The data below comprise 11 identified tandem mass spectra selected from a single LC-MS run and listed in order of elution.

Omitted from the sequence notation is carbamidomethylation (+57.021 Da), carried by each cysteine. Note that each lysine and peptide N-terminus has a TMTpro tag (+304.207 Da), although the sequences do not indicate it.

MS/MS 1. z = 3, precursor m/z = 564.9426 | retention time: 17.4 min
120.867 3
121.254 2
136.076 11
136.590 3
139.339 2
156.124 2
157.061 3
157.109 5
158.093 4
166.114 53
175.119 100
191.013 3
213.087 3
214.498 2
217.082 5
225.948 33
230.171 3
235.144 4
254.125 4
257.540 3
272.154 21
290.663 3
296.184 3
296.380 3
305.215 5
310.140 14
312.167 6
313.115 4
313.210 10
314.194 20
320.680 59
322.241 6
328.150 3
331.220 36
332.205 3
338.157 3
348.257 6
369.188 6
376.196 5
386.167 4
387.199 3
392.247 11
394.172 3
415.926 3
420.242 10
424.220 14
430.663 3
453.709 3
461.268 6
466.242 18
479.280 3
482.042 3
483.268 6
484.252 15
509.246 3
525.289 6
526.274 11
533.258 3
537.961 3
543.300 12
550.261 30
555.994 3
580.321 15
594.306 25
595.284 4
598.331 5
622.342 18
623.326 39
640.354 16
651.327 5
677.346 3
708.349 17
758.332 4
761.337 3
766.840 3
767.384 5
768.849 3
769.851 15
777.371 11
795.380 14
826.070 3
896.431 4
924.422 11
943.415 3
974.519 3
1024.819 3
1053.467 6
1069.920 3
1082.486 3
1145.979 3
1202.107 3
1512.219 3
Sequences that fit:
* SSDGGSEEPPDRR	secure, 99%
Modified residues: only the fixed ones; Chemical formula: C61[13C]7H110N20[15N]2O28; Calculated monoisotopic mass: 1691.8035 Da; Precursor error: +1.4 ppm; Order not fixed by the main ion series: P10-D11
Marked peaks: y1-H2O 157.109; y1-NH3 158.093; y2++ 166.114; y1 175.119; internal PD 213.087; internal SE 217.082; y4++ 272.154; tag ion 305.215; internal PPD 310.140; y5-NH3++ 312.167; y2-H2O 313.210; y2-NH3 314.194; y5++ 320.680; y2 331.220; internal PDR 369.188; y6-H2O++ 376.196; b1 392.247; b2-H2O 461.268; internal PPDR 466.242; b2 479.280; y4-H2O 525.289; y4-NH3 526.274; y4 543.300; y10++ 550.261; b3 594.306; y5-H2O 622.342; y5-NH3 623.326; y5 640.354; b4 651.327; b5 708.349; a6 767.384; b6-H2O 777.371; b6 795.380; a7 896.431; b7 924.422; b8 1053.467; y10-NH3 1082.486

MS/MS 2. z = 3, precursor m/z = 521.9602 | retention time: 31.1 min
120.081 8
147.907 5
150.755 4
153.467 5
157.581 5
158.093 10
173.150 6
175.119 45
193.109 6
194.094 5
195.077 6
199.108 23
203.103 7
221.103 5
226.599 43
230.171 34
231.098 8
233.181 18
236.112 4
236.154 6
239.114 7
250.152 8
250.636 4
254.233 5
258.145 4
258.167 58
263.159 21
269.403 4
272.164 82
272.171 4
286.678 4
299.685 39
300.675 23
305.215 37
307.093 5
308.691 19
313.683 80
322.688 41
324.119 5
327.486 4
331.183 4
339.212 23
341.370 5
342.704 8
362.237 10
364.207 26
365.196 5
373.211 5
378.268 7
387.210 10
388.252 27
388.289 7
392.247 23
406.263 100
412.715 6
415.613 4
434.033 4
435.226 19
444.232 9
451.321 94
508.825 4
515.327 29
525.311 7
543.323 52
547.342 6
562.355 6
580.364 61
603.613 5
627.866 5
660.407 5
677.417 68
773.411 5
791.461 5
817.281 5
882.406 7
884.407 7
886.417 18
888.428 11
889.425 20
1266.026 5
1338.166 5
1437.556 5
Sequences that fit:
* THTENPEK	secure, 99%
Modified residues: only the fixed ones; Chemical formula: C55[13C]14H112N14[15N]4O22; Calculated monoisotopic mass: 1562.8550 Da; Precursor error: +2.4 ppm; Species: Rattus norvegicus; Order not fixed by the main ion series: none
Marked peaks: internal TE-CO 203.103; internal HT-H2O 221.103; internal TE 231.098; internal HT 239.114; b2-H2O++ 263.159; b2++ 272.164; tag ion 305.215; b3-H2O++ 313.683; b3++ 322.688; y3++ 339.212; a1 378.268; b4++ 387.210; b1 406.263; b5-H2O++ 435.226; b5++ 444.232; y1 451.321; a2 515.327; b2-H2O 525.311; b2 543.323; y2-H2O 562.355; y2 580.364; y3 677.417; b4 773.411; y4 791.461

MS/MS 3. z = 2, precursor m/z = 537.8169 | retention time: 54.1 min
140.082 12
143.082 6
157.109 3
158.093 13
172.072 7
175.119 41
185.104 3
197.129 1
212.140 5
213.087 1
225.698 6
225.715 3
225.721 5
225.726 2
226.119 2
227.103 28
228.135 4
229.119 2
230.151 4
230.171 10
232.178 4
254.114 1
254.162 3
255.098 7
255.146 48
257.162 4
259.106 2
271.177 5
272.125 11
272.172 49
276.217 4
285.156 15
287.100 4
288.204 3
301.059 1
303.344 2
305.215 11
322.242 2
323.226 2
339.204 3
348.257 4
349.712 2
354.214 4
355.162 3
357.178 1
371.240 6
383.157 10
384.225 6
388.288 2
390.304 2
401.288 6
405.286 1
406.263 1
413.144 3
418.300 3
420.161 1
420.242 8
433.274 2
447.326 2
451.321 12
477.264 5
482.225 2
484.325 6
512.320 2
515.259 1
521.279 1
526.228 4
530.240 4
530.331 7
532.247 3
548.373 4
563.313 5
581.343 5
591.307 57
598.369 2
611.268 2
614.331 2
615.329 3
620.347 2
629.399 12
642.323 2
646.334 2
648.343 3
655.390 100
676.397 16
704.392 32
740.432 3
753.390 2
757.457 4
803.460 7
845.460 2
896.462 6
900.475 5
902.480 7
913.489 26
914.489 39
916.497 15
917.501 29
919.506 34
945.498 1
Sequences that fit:
* DGNLVPR	secure, 99%
Modified residues: only the fixed ones; Chemical formula: C40[13C]7H80N12[15N]2O14; Calculated monoisotopic mass: 1073.6154 Da; Precursor error: +3.6 ppm; Order not fixed by the main ion series: none
Marked peaks: y1-H2O 157.109; y1-NH3 158.093; internal GN 172.072; y1 175.119; internal VP 197.129; internal NL 228.135; y2-H2O 254.162; y2-NH3 255.146; y2 272.172; internal GNL 285.156; tag ion 305.215; y3-NH3 354.214; y3 371.240; internal GNLV 384.225; b1 420.242; b2 477.264; y4 484.325; a3 563.313; y5-NH3 581.343; b3 591.307; y5 598.369; y6 655.390; a4 676.397; b4 704.392; b5 803.460

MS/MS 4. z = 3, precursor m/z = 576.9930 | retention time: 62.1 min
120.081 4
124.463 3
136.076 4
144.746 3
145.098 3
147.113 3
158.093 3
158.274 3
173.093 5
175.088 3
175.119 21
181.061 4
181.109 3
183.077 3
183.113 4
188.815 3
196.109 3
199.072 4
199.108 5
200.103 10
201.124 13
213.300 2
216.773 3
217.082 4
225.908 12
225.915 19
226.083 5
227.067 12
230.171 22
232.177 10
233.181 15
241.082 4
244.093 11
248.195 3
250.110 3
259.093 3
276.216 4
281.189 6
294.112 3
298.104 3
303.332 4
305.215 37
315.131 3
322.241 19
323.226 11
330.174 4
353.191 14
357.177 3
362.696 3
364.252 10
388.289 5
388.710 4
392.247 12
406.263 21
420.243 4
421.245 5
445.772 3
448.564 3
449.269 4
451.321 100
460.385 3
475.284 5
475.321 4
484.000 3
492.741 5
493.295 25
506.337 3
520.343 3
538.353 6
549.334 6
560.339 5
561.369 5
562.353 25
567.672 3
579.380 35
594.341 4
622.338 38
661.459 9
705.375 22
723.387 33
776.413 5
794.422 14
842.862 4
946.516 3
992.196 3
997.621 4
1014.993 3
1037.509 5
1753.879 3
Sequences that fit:
* TSETAQDIQK	secure, 99%
Modified residues: only the fixed ones; Chemical formula: C61[13C]14H127N15[15N]4O26; Calculated monoisotopic mass: 1727.9551 Da; Precursor error: +1.2 ppm; Species: Rattus norvegicus; Order not fixed by the main ion series: Q6-D7
Marked peaks: internal TA-CO 145.098; internal TA 173.093; internal SE-H2O 199.072; internal AQ 200.103; internal SE 217.082; internal QD 244.093; tag ion 305.215; internal AQD 315.131; internal QDI 357.177; b1 406.263; y1 451.321; b2-H2O 475.284; b2 493.295; y2-H2O 561.369; y2-NH3 562.353; y2 579.380; a3 594.341; b3 622.338; b4-H2O 705.375; b4 723.387; b5-H2O 776.413; b5 794.422; b7 1037.509

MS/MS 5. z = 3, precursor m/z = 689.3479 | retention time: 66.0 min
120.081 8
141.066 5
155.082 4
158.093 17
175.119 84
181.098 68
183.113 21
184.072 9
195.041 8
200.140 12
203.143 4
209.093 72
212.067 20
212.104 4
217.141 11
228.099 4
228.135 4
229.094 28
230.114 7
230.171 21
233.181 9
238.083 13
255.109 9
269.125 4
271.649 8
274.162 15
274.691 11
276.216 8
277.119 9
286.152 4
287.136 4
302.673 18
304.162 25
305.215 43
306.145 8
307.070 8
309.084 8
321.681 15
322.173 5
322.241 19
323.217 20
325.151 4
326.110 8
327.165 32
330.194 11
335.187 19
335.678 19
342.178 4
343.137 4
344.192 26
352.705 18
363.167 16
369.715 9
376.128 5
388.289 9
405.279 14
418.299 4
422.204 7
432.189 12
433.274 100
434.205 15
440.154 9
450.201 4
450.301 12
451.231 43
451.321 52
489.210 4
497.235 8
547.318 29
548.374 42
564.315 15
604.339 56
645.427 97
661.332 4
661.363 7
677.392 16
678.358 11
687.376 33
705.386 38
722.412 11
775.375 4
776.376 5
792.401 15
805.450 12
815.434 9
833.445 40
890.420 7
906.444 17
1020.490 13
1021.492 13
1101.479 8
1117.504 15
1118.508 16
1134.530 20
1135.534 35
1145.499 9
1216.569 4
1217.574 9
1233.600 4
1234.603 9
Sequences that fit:
* QNGTQVNNNNNIFER	probable, 90%
Modified residues: only the fixed ones; Chemical formula: C79[13C]7H137N27[15N]2O30; Calculated monoisotopic mass: 2065.0262 Da; Precursor error: -2.1 ppm; Species: Rattus norvegicus; Order not fixed by the main ion series: none
Marked peaks: Imm-F 120.081; y1-NH3 158.093; y1 175.119; y2-H2O 286.152; y2-NH3 287.136; y2 304.162; tag ion 305.215; internal QVN 342.178; internal NNN 343.137; a1 405.279; b1 433.274; y3-NH3 434.205; y3 451.231; b2 547.318; y4 564.315; b3 604.339; y5-NH3 661.332; a4 677.392; y5 678.358; b4-H2O 687.376; b4 705.386; y6-NH3 775.375; y6 792.401; a5 805.450; b5-H2O 815.434; b5 833.445; y7 906.444; y8 1020.490; y8 isotope 1021.492; y9-NH3 1117.504; y9-NH3 isotope 1118.508; y9 1134.530; y10-NH3 1216.569; y10 1233.600

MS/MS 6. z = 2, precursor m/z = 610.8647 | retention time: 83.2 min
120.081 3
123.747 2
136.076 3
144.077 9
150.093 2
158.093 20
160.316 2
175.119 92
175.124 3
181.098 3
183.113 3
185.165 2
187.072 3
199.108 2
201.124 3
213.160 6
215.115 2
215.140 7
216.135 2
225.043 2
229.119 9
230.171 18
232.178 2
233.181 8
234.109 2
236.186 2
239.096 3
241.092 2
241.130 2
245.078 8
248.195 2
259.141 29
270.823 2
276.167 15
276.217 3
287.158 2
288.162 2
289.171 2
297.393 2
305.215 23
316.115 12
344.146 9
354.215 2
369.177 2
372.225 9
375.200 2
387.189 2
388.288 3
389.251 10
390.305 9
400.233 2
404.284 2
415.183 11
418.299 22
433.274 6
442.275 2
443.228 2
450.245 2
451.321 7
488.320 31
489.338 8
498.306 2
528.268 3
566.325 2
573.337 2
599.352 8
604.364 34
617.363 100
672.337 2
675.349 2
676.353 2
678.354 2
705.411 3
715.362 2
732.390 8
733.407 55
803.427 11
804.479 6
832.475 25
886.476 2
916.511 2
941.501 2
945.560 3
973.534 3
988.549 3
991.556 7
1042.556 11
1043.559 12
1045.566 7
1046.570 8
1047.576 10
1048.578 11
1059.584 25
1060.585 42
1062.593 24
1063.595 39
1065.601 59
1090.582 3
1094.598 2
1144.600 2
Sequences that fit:
* LADEVITR	secure, 99%
Modified residues: only the fixed ones; Chemical formula: C47[13C]7H94N12[15N]2O17; Calculated monoisotopic mass: 1219.7097 Da; Precursor error: +4.2 ppm; Species: Rattus norvegicus; Order not fixed by the main ion series: none
Marked peaks: y1-NH3 158.093; y1 175.119; internal VI-CO 185.165; internal AD 187.072; internal EV-CO 201.124; internal VI 213.160; internal IT 215.140; internal EV 229.119; internal DE 245.078; y2-NH3 259.141; y2 276.167; tag ion 305.215; internal ADE 316.115; internal DEV 344.146; y3-NH3 372.225; y3 389.251; a1 390.305; internal ADEV 415.183; b1 418.299; y4 488.320; b2 489.338; y5-H2O 599.352; b3 604.364; y5 617.363; a4 705.411; y6-NH3 715.362; y6 732.390; b4 733.407; y7 803.427; a5 804.479; b5 832.475; b6 945.560

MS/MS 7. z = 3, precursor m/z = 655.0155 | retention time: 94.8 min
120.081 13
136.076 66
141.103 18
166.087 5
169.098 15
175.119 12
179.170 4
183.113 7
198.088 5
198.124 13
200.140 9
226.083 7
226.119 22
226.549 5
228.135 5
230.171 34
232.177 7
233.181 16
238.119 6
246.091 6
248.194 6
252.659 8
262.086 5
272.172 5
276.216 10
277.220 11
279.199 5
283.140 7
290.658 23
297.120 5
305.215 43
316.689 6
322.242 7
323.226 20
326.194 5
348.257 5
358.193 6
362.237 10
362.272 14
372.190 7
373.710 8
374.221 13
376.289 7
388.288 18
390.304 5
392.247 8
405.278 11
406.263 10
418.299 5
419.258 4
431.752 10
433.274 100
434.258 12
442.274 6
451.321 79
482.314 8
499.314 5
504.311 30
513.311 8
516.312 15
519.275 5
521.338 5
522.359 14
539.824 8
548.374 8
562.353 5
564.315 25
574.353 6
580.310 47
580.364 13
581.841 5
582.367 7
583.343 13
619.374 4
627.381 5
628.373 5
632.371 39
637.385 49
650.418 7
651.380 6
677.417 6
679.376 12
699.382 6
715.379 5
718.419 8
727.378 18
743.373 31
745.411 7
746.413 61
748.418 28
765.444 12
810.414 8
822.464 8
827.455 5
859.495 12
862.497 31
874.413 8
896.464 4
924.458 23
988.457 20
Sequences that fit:
* QM(+15.99)YMNLPQGEK	probable, 95%
Modified residues: oxidation on M2; Chemical formula: C73[13C]14H141N17[15N]4O25S2; Calculated monoisotopic mass: 1962.0200 Da; Precursor error: +2.4 ppm; Order not fixed by the main ion series: none
Marked peaks: Imm-Y 136.076; internal PQG 283.140; tag ion 305.215; y4-H2O++ 374.221; a1 405.278; y5++ 431.752; b1 433.274; y1 451.321; b2-CH4SO 516.312; y2-H2O 562.353; b2 580.310; y2 580.364; y3-H2O 619.374; y3 637.385; b3-CH4SO 679.376; a3 715.379; b3 743.373; y4-NH3 748.418; y4 765.444; b4-CH4SO 810.414; y5 862.497; b4 874.413; b5-CH4SO 924.458; b5 988.457

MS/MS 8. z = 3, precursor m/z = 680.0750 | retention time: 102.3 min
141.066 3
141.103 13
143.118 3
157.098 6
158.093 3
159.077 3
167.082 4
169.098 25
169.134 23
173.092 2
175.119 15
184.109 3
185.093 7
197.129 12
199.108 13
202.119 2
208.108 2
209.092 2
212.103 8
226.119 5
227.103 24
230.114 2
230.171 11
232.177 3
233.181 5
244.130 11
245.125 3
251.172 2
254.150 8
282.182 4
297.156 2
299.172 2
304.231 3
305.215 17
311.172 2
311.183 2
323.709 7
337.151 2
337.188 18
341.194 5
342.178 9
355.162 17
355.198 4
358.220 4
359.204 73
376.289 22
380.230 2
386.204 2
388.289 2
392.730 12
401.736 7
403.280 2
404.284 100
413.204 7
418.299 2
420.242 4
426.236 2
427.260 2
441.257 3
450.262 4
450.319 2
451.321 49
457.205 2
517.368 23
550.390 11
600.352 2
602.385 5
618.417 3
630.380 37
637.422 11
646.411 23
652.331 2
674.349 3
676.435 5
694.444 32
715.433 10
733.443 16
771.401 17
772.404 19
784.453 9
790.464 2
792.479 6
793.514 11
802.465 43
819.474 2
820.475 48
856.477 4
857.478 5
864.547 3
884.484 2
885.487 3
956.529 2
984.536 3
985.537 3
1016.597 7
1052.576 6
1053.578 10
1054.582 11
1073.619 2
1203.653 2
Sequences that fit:
* VLESSPVGTAVGSVK	secure, 99%
Modified residues: only the fixed ones; Chemical formula: C78[13C]14H158N18[15N]4O28; Calculated monoisotopic mass: 2037.1967 Da; Precursor error: +3.2 ppm; Species: Rattus norvegicus; Order not fixed by the main ion series: P6-V7
Marked peaks: internal GT-H2O 141.066; internal VG 157.098; internal GT 159.077; internal SP-H2O 167.082; internal PV-CO 169.134; internal TA 173.092; internal SP 185.093; internal PV 197.129; internal GTA-H2O 212.103; internal VGS-H2O 226.119; internal GTA 230.114; internal VGS 244.130; internal PVG 254.150; tag ion 305.215; internal PVGT 355.198; a1 376.289; b1 404.284; internal PVGTA 426.236; y1 451.321; b2 517.368; y2 550.390; a3 618.417; y3 637.422; b3 646.411; y4-H2O 676.435; y4 694.444; b4-H2O 715.433; b4 733.443; a5 792.479; y5 793.514; b5-H2O 802.465; b5 820.475; y6 864.547; b7 1016.597; b8 1073.619
Looks chimeric with: VPEPEQPALPSLDPSR (3+, m/z 679.37): y1 175.119; y3 359.204; b3 630.380; y6 674.349; y7 771.401; b5 856.477; y8 884.484; b6 984.536; y10 1052.576

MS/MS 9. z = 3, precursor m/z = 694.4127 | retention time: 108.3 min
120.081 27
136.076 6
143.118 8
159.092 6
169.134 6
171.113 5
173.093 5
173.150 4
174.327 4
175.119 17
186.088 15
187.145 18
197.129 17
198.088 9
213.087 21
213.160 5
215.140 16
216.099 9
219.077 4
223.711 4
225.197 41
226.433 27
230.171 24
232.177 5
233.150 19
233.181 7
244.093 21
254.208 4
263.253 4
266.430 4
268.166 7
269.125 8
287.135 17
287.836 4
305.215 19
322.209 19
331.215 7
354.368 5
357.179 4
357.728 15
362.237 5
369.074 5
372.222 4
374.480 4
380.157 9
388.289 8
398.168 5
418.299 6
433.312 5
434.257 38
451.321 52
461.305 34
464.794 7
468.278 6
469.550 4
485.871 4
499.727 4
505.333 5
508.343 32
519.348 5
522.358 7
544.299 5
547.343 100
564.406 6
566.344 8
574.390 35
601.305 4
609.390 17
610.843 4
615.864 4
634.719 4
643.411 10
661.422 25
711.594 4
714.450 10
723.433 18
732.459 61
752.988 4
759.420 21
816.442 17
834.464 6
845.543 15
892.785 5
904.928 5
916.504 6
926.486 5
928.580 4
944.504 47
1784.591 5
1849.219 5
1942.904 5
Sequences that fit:
* GVLSALTNAVQNTGK	secure, 99%
Modified residues: only the fixed ones; Chemical formula: C78[13C]14H159N21[15N]4O28; Calculated monoisotopic mass: 2080.2137 Da; Precursor error: +1.2 ppm; Order not fixed by the main ion series: T7-Q11
Marked peaks: internal TNA-H2O 269.125; internal TNA 287.135; tag ion 305.215; b1 362.237; a2 433.312; y1 451.321; b2 461.305; y2 508.343; b3 574.390; y3 609.390; b4-H2O 643.411; b4 661.422; b5-H2O 714.450; y4 723.433; b5 732.459; y5-NH3 834.464; b6 845.543; b7-H2O 928.580

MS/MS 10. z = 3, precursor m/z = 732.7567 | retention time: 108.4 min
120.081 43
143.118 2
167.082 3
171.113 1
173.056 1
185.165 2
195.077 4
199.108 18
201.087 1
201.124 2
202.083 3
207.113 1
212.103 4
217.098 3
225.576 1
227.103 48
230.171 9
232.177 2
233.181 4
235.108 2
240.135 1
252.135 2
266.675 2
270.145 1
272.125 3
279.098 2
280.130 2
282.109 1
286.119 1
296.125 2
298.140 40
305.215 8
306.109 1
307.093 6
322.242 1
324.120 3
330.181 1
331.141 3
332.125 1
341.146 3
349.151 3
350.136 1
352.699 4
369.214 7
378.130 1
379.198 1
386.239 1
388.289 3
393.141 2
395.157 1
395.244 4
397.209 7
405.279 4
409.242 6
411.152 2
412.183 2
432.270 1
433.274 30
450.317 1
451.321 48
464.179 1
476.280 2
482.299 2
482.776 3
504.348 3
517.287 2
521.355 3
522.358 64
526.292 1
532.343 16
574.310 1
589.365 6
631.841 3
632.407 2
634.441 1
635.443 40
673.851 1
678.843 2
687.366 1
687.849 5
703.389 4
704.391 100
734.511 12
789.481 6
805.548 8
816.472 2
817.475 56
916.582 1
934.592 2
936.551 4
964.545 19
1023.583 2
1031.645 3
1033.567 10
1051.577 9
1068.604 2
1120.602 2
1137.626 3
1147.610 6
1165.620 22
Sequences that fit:
* QVGDIFSNPEAVLAK	secure, 99%
Modified residues: only the fixed ones; Chemical formula: C87[13C]14H164N20[15N]4O29; Calculated monoisotopic mass: 2195.2447 Da; Precursor error: +1.6 ppm; Species: Rattus norvegicus; Order not fixed by the main ion series: none
Marked peaks: Imm-F 120.081; internal AV-CO 143.118; internal AV 171.113; internal GD 173.056; internal PE-CO 199.108; internal EA 201.087; internal SN 202.083; internal FS-CO 207.113; internal NP 212.103; internal FS-H2O 217.098; internal PE 227.103; internal FS 235.108; internal VGD 272.125; internal PEA-H2O 280.130; internal PEA 298.140; tag ion 305.215; internal FSN-H2O 331.141; internal NPE 341.146; internal FSN 349.151; internal PEAV 397.209; a1 405.279; internal NPEA 412.183; b1 433.274; y1 451.321; a2 504.348; y2 522.358; b2 532.343; b3 589.365; y3 635.443; b4-NH3 687.366; b4 704.391; y4 734.511; a5 789.481; y5 805.548; b5 817.475; y6-H2O 916.582; y6 934.592; a6 936.551; b6 964.545; a7 1023.583; y7 1031.645; b7-H2O 1033.567; b7 1051.577; a8 1137.626; b8-H2O 1147.610; b8 1165.620

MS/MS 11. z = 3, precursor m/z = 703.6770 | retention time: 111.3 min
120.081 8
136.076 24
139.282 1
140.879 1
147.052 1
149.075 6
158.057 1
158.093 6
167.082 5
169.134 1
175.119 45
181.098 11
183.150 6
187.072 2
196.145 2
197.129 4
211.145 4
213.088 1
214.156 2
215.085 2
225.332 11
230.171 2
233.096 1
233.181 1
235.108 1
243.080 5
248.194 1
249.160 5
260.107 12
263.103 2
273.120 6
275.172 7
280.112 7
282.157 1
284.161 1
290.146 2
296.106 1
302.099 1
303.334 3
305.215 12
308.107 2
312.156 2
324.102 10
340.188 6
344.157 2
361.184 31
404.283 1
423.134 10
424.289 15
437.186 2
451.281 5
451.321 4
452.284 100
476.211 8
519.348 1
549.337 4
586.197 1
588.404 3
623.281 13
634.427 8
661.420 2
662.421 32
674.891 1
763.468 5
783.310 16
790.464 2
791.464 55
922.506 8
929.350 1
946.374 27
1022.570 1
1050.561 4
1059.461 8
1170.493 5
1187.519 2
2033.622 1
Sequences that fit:
* FPLEMQIYCFDADR	secure, 99%
Modified residues: only the fixed ones; Chemical formula: C89[13C]7H142N20[15N]2O27S2; Calculated monoisotopic mass: 2108.0032 Da; Precursor error: +2.8 ppm; Species: Rattus norvegicus; Order not fixed by the main ion series: none
Marked peaks: Imm-F 120.081; Imm-Y 136.076; y1-NH3 158.093; y1 175.119; y3++ 181.098; internal PL-CO 183.150; internal DA 187.072; internal PL 211.145; internal FD-CO 235.108; internal MQ 260.107; internal FD 263.103; y2-NH3 273.120; internal CF-CO 280.112; y2 290.146; internal YC-CO 296.106; internal DAD 302.099; tag ion 305.215; internal CF 308.107; internal YC 324.102; internal PLE 340.188; y3-NH3 344.157; y3 361.184; internal CFD 423.134; a1 424.289; internal IYC 437.186; b1 452.284; y4 476.211; b2 549.337; internal YCFD 586.197; y5 623.281; a3 634.427; b3 662.421; a4 763.468; y6 783.310; b4 791.464; b5 922.506; y7-NH3 929.350; y7 946.374; a6 1022.570; b6 1050.561; y8 1059.461; y9-NH3 1170.493; y9 1187.519

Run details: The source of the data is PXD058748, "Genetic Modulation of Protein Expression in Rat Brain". Sample from Rattus norvegicus. Sample details: material: whole brain. Cleavage enzyme: trypsin. The fragmentation method was HCD, and the measurements were made on Orbitrap Fusion.